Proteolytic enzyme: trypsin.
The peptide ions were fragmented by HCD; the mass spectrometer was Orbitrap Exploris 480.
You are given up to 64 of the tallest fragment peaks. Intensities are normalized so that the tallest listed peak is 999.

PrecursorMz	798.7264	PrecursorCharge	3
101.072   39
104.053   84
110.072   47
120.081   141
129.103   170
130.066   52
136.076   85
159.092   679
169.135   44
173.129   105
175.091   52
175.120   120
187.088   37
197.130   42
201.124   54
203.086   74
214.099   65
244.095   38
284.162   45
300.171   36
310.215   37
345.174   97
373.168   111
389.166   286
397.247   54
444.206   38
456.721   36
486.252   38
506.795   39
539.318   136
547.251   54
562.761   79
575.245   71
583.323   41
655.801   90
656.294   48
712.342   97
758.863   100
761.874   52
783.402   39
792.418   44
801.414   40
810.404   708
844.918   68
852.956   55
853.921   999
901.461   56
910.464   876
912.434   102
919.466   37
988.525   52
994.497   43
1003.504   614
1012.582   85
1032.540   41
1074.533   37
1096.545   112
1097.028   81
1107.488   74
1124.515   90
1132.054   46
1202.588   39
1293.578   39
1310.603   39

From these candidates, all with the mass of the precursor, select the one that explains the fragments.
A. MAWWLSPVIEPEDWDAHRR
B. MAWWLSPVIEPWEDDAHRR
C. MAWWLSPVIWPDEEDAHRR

Option C.

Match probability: 99%
Annotated peaks:
Imm-M	104.053
Imm-H	110.072
Imm-W	159.092
int PV-CO	169.135
int LS-CO	173.129
a2	175.091
y1	175.120
int PV	197.130
int LS	201.124
b2	203.086
int SPV	284.162
int WL	300.171
int PVI	310.215
int WW-CO	345.174
int WW	373.168
b3	389.166
int LSPV	397.247
int AWW	444.206
y7++	456.721
int WWL	486.252
y4	539.318
a4	547.251
y9++	562.761
b4	575.245
y10++	655.801
y11++	712.342
y12++	761.874
y13++	810.404
y14-H2O++	844.918
y14++	853.921
y15-H2O++	901.461
y15++	910.464
y7	912.434
y16-H2O++	994.497
y16++	1003.504
y17++	1096.545
y9-NH3	1107.488
y9	1124.515
y18++	1132.054
y10-NH3	1293.578
y10	1310.603